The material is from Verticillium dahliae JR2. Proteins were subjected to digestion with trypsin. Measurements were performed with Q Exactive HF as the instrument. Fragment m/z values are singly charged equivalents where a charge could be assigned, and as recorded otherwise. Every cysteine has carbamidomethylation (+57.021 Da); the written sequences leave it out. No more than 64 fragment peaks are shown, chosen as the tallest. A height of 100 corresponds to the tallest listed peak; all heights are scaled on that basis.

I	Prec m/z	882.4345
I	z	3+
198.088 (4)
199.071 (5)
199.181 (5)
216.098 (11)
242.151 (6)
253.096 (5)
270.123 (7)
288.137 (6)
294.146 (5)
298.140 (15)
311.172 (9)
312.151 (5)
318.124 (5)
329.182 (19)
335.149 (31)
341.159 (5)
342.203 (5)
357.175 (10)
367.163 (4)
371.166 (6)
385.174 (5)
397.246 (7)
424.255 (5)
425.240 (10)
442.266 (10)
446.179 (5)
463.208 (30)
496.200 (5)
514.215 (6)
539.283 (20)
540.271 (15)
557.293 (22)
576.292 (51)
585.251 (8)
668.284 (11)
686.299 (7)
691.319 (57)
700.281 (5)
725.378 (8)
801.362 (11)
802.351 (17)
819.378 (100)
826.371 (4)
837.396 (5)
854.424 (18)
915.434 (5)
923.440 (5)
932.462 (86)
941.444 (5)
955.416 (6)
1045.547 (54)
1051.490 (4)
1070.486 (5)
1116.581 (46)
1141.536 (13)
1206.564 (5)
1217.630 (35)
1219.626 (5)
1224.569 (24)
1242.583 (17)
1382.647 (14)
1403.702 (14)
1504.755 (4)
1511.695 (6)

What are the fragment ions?
y2 +CR 335.149, y3 +Q 463.208, y4 +L 576.292, y5 +D 691.319, y6 +Q 819.378, y7 +L 932.462, y8 +L 1045.547, y9 +A 1116.581, y10 +T 1217.630, y11 +W 1403.702, y12 +T 1504.755, b2 +QS 216.098, b3 +L 329.182, b4 +L 442.266, b5 +D 557.293, b7 +PA 725.378, b8 +E 854.424, b11 +SEA 1141.536, b12 +T 1242.583, y2-NH3 318.124, y3-NH3 446.179, y6-H2O 801.362, y6-NH3 802.351, y7-NH3 915.434, b2-H2O 198.088, b2-NH3 199.071, b3-H2O 311.172, b4-H2O 424.255, b4-NH3 425.240, b5-H2O 539.283, b5-NH3 540.271, b8-NH3 837.396, b9-H2O 923.440, b12-H2O 1224.569, b14-H2O 1511.695, internal LQ 242.151, internal PAE 298.140, internal LLD 342.203, internal LQD 357.175, internal PAES 385.174, internal PAESE 514.215, internal PAESEA 585.251

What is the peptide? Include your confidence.
QSLLDPAESEATWTALLQDLQCR
Match probability: 99%
Other candidates: -

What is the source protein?
Chalcone isomerase domain-containing protein (BJF96_g6485, A0A2J8ETB1), residues 232 to 254.

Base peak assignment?
Peak at m/z 819.378, assigned y6: the last 6 residues (QDLQCR), charge 1+.